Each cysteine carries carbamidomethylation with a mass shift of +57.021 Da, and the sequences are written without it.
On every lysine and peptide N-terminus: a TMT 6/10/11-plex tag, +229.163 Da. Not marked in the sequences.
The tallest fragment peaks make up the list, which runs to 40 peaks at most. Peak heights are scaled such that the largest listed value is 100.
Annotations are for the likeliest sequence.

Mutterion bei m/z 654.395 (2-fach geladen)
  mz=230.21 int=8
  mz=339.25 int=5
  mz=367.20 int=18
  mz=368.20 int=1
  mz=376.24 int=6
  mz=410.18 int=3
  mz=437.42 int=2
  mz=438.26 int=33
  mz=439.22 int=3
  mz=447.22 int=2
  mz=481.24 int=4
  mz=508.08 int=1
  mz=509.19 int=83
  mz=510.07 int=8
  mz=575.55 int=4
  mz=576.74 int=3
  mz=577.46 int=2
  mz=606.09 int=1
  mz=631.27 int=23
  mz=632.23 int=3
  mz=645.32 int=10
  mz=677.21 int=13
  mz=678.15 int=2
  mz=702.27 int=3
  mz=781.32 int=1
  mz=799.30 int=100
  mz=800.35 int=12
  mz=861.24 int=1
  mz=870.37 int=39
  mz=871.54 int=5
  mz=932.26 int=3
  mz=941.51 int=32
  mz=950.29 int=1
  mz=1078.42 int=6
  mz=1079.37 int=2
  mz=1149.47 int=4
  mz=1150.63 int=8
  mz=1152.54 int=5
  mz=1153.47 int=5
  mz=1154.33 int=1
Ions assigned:
| m/z | ion |
|---|---|
| 376.24 | y(1) |
| 447.22 | y(2) |
| 631.27 | y(4) |
| 702.27 | y(5) |
| 799.30 | y(6) |
| 870.37 | y(7) |
| 941.51 | y(8) |
| 367.20 | b(1) |
| 438.26 | b(2) |
| 509.19 | b(3) |
| 677.21 | b(5) |
| 932.26 | b(8) |
| 781.32 | y(6)-H2O |
| 410.18 | a(2) |
| 481.24 | a(3) |
| 645.32 | p-H2O²⁺ |
| 368.20 | b(1) M+1 |
| 439.22 | b(2) M+1 |
| 510.07 | b(3) M+1 |
| 632.23 | y(4) M+1 |
| 678.15 | b(5) M+1 |
| 800.35 | y(6) M+1 |
| 871.54 | y(7) M+1 |
Candidate: HAAPAPSAK
Estimated confidence: 99%
Mods: only the fixed ones
Explained intensity: 87%
Cleavages seen: 7 of 8
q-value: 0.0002
Source protein: Dihydropyrimidinase-related protein 1 (Crmp1, P97427)
Position in protein: 512-520

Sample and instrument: Taxon: Mus musculus. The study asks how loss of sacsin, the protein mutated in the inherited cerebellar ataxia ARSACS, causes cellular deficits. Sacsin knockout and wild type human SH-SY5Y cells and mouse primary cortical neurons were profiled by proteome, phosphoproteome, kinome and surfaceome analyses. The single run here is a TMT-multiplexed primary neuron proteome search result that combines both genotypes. The proteins underwent trypsin digestion. Note that fragmentation was by CID. Fragments were measured at unit resolution, so match them within 0.5 m/z.